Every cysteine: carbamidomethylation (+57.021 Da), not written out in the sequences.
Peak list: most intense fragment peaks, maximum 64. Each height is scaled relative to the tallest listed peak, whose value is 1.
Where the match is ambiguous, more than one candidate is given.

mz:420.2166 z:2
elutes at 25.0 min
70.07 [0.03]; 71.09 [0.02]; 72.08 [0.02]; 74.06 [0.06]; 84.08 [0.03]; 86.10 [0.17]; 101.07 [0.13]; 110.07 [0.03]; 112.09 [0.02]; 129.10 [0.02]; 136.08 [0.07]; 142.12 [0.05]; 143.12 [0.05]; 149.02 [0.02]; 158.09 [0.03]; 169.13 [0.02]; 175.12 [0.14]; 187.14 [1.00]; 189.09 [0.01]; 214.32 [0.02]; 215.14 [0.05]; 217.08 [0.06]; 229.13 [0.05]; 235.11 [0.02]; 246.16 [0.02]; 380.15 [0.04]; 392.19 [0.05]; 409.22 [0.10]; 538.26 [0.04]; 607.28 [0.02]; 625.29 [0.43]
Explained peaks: 175.12 is y1 +R; 246.16 is y2 +A; 409.22 is y3 +Y; 538.26 is y4 +E; 625.29 is y5 +S; 215.14 is b2 +TI; 158.09 is y1-NH3; 229.13 is y2-NH3; 392.19 is y3-NH3; 607.28 is y5-H2O; 74.06 is a1; 187.14 is a2; 189.09 is internal SE-CO; 217.08 is internal SE; 235.11 is internal YA; 380.15 is internal SEY; 86.10 is imm L/I; 112.09 is imm R-NH3; 136.08 is imm Y
Candidate: TISEYAR, 99%
Modified residues: none; Chemical formula: C36H58N10O13; Error: +0.2 ppm; Explained intensity: 84%; Cleavages seen: 5 of 6; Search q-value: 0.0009; Precursor neutral mass: 838.419 Da

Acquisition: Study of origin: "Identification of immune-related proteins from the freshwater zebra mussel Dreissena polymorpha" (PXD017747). Species sampled: Dreissena polymorpha. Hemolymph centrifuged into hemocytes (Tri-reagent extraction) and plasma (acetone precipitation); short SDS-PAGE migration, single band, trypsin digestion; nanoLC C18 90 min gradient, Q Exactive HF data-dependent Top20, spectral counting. The protein sample was treated with trypsin for digestion. MS instrument: Q Exactive HF.